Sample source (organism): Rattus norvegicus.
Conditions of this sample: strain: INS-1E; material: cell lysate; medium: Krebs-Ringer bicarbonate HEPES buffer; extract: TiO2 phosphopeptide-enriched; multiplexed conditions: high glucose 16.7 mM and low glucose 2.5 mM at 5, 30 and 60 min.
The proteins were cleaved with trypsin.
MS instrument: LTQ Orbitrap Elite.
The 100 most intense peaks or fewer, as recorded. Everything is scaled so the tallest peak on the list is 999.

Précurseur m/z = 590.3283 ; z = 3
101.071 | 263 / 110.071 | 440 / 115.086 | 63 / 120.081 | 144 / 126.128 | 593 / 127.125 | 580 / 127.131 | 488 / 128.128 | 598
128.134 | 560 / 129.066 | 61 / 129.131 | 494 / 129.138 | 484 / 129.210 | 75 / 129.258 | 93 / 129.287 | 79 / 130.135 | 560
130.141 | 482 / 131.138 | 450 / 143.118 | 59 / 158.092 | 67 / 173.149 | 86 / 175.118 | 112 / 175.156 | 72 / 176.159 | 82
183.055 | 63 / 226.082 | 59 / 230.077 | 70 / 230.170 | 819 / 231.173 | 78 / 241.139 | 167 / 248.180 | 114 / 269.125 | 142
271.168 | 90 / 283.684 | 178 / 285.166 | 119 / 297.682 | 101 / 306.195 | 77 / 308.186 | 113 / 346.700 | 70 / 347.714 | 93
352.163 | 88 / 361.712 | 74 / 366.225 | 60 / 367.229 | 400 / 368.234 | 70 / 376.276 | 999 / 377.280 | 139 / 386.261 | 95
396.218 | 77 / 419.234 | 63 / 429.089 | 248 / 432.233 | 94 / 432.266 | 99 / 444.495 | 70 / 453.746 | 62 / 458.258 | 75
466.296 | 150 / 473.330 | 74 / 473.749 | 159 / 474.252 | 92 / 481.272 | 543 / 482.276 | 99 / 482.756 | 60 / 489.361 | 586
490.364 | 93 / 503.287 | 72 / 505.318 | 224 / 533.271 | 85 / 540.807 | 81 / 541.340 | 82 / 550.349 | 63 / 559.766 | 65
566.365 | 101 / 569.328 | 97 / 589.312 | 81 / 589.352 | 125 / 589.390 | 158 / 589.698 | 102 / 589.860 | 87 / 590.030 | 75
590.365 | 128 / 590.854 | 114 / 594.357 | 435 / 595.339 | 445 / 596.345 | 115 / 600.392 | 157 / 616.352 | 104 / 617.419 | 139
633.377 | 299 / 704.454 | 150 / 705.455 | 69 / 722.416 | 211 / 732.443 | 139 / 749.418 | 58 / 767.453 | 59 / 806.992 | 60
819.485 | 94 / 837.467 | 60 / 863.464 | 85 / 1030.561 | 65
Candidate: [TMT6plex]-HNLQNNDSQLK[TMT6plex] [very strong]
Mods: a TMT 6/10/11-plex tag on the N-terminus and a TMT 6/10/11-plex tag on K11
Chemical formula: C69[13C]8H127N21[15N]2O24
Matched intensity: 63%
From protein: Structural maintenance of chromosomes protein (Smc2, D4A5Q2)
Stretches of unproven order: none
Fragment annotation:
y1: 376.28
cleaved tag: 230.17
reporter ion: 128.13
reporter ion: 126.13
y2: 489.36
reporter ion: 127.13
reporter ion: 128.13
reporter ion: 130.14
b2: 481.27
reporter ion: 129.13
reporter ion: 127.13
reporter ion: 129.14
reporter ion: 130.14
reporter ion: 131.14
immonium H: 110.07
b3: 594.36
b1: 367.23
immonium Q: 101.07
b4: 722.42
b2(2+): 241.14
y3-17: 600.39
y4: 704.45
y1 M+1: 377.28
y3: 617.42
b3(2+): 297.68
a3: 566.37
b2 M+1: 482.28
y5: 819.49
y2 M+1: 490.36
b7(2+): 533.27
cleaved tag M+1: 231.17
y6-18(2+): 458.26
b4(2+): 361.71
b1 M+1: 368.23
y4 M+1: 705.46